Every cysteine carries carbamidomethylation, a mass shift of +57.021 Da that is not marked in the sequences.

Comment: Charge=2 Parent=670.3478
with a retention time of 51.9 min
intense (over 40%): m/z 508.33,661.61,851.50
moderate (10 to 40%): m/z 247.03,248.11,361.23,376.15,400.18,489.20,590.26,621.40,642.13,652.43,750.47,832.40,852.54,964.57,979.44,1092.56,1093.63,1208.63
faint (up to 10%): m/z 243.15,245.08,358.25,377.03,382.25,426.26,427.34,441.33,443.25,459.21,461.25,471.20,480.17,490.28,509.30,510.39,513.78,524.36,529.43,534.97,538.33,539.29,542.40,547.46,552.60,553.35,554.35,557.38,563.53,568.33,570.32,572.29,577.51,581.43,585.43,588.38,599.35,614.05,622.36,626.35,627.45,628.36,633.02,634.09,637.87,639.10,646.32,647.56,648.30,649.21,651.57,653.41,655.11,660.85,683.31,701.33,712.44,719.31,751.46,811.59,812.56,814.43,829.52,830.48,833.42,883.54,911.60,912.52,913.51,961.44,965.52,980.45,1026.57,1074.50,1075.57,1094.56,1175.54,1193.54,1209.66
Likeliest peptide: MDELTELFITK (confidence 99%)
PTMs: none
Chemical formula: C60H98N12O20S
Explained intensity: 70%
Backbone bonds with an ion: 10 of 10
Specificity: one end was not made by the enzyme
Peak annotations: 361.23: y3, 508.33: y4, 621.40: y5, 750.47: y6, 851.50: y7, 964.57: y8, 1093.63: y9, 1208.63: y10, 247.03: b2, 376.15: b3, 489.20: b4, 590.26: b5, 719.31: b6, 832.40: b7, 979.44: b8, 1092.56: b9, 1193.54: b10, 358.25: b3-18, 471.20: b4-18, 572.29: b5-18, 701.33: b6-18, 814.43: b7-18, 961.44: b8-18, 1074.50: b9-18, 1175.54: b10-18, 461.25: a4, 661.61: prec-18^2+, 377.03: b3 isotope, 509.30: y4 isotope, 622.36: y5 isotope, 751.46: y6 isotope, 852.54: y7 isotope, 965.52: y8 isotope, 980.45: b8 isotope, 1094.56: y9 isotope, 1209.66: y10 isotope

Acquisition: Sample details: run type: standard; material: synthetic tryptic peptide pool. The fragmentation method was CID, and the measurements were made on Orbitrap Fusion ETD. MS2 resolution: low (0.5 m/z tolerance). These are synthetic peptides, not a digest.